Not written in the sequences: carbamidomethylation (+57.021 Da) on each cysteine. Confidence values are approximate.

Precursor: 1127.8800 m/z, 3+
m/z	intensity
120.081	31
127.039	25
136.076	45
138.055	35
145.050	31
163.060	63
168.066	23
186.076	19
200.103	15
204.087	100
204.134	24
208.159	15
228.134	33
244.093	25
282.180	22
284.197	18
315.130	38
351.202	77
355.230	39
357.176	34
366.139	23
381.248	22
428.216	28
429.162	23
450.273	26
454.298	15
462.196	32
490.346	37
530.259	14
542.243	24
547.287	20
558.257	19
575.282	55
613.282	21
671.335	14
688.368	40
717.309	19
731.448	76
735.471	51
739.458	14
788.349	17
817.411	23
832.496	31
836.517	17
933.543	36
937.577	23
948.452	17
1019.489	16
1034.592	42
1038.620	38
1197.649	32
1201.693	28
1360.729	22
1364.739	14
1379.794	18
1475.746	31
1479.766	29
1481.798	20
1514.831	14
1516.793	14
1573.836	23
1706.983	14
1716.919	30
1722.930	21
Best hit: INEAFIEMATTEDAQAAVDYYTTTPALVFGK as its M+1 isotope
Confidence: 0.55
Not ruled out: INEAFIEMATTEDAQ[+0.9840]AAVDYYTTTPALVFGK (0.35)
Either deamidation, or the instrument picked a heavier isotope.
Taxon: Homo sapiens
Measured neutral mass: 3380.618 Da (M+1 peak)
Fragment matches, taking the likeliest candidate:
- 204.134: y2
- 351.202: y3
- 450.273: y4
- 282.180: y5 2+
- 731.448: y7
- 832.496: y8
- 933.543: y9
- 1034.592: y10
- 1197.649: y11
- 1360.729: y12
- 1475.746: y13
- 228.134: b2
- 357.176: b3
- 428.216: b4
- 575.282: b5
- 688.368: b6
- 817.411: b7
- 948.452: b8
- 1019.489: b9
- 558.257: b5-NH3
- 671.335: b6-NH3
- 547.287: a5
- 200.103: internal AQ
- 244.093: internal NE
- 284.197: internal ALV
- 315.130: internal NEA
- 381.248: internal PALV
- 462.196: internal NEAF
- 120.081: immonium F
- 136.076: immonium Y

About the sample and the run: Biological source: Homo sapiens. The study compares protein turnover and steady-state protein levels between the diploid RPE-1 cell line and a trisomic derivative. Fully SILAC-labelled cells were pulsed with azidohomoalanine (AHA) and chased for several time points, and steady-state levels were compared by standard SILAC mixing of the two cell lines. Recorded for this sample: material: cells; time: 8 h chase. Peptides were generated by digestion with trypsin. The data were collected using HCD fragmentation.